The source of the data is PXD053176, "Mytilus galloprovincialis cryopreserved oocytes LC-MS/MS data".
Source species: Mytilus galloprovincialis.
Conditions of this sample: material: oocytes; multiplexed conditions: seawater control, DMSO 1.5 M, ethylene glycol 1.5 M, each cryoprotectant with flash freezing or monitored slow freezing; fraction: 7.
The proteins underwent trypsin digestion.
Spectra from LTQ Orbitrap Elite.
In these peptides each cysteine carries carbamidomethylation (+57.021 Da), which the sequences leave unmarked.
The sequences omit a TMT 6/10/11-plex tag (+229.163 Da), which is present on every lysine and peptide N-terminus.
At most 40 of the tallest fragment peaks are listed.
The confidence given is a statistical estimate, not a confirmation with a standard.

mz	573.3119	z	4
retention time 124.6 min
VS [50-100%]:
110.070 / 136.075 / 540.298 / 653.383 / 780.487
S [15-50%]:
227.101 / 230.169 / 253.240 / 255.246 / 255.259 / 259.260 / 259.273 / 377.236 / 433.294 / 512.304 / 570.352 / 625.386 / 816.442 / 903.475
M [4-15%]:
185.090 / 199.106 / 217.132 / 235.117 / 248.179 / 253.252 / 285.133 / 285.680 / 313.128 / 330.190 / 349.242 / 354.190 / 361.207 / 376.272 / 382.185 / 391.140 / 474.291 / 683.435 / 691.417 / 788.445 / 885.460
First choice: FYLYSPEPFHPIHGK (prob. 99%)
Mods: only the fixed ones | Chemical formula: C107[13C]8H162N22[15N]2O25 | Bond coverage: 10 of 14 | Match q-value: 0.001 | Protein: Acetyl-CoA hydrolase (MGAL_10B032800, A0A8B6EXG2) | Location: 789-803 | Organism: Mytilus galloprovincialis | Neutral mass: 2289.218 Da | Order not fixed by the main ion series: P6-H10
Annotation: 110.07 is imm H, 136.08 is imm Y, 185.09 is int(SP), 199.11 is int(PE-CO), 227.10 is int(PE), 230.17 is tag ion, 235.12 is int(HP), 285.13 is int(FH), 285.68 is y3²⁺, 349.24 is a1, 376.27 is y1, 377.24 is b1, 382.19 is int(PFH), 433.29 is y2, 512.30 is a2, 540.30 is b2, 570.35 is y3, 625.39 is a3, 653.38 is b3, 683.44 is y4, 780.49 is y5, 788.45 is a4, 816.44 is b4, 885.46 is b5-H2O, 903.48 is b5